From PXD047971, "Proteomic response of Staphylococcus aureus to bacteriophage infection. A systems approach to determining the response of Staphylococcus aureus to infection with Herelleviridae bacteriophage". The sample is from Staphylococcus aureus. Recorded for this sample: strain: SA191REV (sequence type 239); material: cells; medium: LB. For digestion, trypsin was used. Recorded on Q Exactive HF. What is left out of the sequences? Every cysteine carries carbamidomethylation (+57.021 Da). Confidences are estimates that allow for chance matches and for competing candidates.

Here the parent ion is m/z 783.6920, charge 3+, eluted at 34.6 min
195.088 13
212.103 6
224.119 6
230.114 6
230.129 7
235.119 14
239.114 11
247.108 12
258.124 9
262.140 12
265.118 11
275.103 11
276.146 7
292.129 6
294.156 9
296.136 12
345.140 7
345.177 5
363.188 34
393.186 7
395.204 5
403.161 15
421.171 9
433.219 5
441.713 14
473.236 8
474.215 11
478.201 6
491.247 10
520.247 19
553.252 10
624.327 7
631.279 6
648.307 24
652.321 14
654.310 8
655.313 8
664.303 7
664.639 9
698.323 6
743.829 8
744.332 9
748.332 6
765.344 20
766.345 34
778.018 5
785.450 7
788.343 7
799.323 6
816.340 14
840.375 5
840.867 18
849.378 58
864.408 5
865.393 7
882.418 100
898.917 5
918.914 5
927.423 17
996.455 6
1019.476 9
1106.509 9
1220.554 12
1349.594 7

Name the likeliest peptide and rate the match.
WATHGVPNHENSHPHQSSNGR
Match probability: 99%
Other possibilities: none in contention

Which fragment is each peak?
HG internal 195.088; PN internal 212.103; a2 230.129; HP internal 235.119; TH internal 239.114; b2 258.124; HGV internal 294.156; THG internal 296.136; y7^2 393.186; THGV internal 395.204; y4 433.219; y8^2 441.713; PNHE internal 478.201; y5 520.247; b5 553.252; a6 624.327; y6-17 631.279; y6 648.307; b6 652.321; y18^3 664.303; y18^3 M+1 664.639; y13^2 743.829; y13^2 M+1 744.332; precursor-17^3 778.018; y15-18^2 840.375; y15-17^2 840.867; y15^2 849.378; y8-18 864.408; y8-17 865.393; y8 882.418; y16^2 898.917; y17-17^2 918.914; y17^2 927.423; y9 1019.476; y10 1106.509; y11 1220.554; y12 1349.594